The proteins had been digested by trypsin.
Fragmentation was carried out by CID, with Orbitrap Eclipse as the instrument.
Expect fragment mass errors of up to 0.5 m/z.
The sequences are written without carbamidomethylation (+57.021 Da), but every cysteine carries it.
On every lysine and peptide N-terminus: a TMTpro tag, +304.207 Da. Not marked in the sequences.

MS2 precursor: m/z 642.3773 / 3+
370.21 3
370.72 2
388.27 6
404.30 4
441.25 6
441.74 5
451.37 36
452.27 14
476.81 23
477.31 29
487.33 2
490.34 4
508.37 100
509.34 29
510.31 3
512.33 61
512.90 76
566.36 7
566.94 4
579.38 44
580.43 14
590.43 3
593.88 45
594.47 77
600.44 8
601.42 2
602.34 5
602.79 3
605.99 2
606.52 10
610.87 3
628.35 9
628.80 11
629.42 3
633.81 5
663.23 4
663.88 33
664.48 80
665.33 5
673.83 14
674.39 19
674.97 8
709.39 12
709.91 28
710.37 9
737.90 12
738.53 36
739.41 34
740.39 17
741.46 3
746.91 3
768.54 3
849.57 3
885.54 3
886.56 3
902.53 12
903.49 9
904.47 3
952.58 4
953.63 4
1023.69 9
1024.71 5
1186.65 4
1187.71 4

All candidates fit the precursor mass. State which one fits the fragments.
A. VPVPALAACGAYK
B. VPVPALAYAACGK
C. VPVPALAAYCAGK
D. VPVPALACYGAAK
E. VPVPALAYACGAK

Answer: C (VPVPALAAYCAGK). Matches among the b and y ions: 10 for A, 12 for B, 14 for C, 9 for D and 11 for E.

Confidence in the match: 0.99
Peak labels:
* 508.37 = y2
* 512.33 = b8^2
* 593.88 = b9^2
* 579.38 = y3
* 451.37 = y1
* 739.41 = y4
* 509.34 = y2 isotope
* 476.81 = b7^2
* 740.39 = y4 isotope
* 452.27 = y1 isotope
* 580.43 = y3 isotope
* 673.83 = b10^2
* 709.39 = b11^2
* 737.90 = b12^2
* 902.53 = y5
* 1023.69 = b8
* 600.44 = b3
* 1024.71 = b8 isotope
* 404.30 = b1
* 952.58 = b7
* 490.34 = y2-H2O
* 1186.65 = b9
* 768.54 = b5
* 885.54 = y5-NH3
* 370.21 = y4^2
* 487.33 = y6^2
* 601.42 = b3 isotope